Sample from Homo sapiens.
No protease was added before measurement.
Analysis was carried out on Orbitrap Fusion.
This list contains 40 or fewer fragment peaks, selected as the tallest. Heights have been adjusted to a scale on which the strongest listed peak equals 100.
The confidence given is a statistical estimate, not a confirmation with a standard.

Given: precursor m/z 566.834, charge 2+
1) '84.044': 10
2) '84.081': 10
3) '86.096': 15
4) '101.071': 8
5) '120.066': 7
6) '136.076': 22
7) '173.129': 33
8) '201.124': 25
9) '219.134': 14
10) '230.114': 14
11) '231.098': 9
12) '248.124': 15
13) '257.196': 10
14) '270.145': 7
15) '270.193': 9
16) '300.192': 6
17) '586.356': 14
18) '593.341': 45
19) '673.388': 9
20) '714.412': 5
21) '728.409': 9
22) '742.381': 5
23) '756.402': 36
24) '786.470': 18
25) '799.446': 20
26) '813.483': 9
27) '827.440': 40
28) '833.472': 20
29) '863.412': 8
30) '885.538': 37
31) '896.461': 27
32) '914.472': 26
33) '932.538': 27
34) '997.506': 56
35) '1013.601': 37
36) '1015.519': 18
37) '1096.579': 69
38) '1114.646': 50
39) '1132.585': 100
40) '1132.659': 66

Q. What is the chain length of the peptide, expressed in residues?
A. It has 11 residues.

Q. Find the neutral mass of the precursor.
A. 1131.653 Da [(m/z − 1.00728) × 2].

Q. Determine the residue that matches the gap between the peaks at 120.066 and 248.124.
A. A gap of 128.058 fits glutamine (Q), residue mass 128.059.

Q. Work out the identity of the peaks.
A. 84.044 -> imm Q-NH3 | 84.081 -> imm K-NH3 | 86.096 -> imm L/I | 101.071 -> imm Q | 120.066 -> y1 | 173.129 -> a2 | 201.124 -> b2 | 230.114 -> y2-H2O | 231.098 -> y2-NH3 | 248.124 -> y2 | 300.192 -> b3 | 673.388 -> b7 | 786.470 -> b8 | 833.472 -> y8 | 885.538 -> b9 | 932.538 -> y9 | 1013.601 -> b10 | 1132.659 -> prec

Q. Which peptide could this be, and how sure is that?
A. SLVSKGTLVQT - 99%
Likely interfering peptide: RLPPEYASTV, 2+, precursor 566.80. Ions: 219.134 -> y2 | 270.193 -> b2 | 593.341 -> b5 | 756.402 -> b6 | 827.440 -> b7 | 863.412 -> y8 | 914.472 -> b8 | 1015.519 -> b9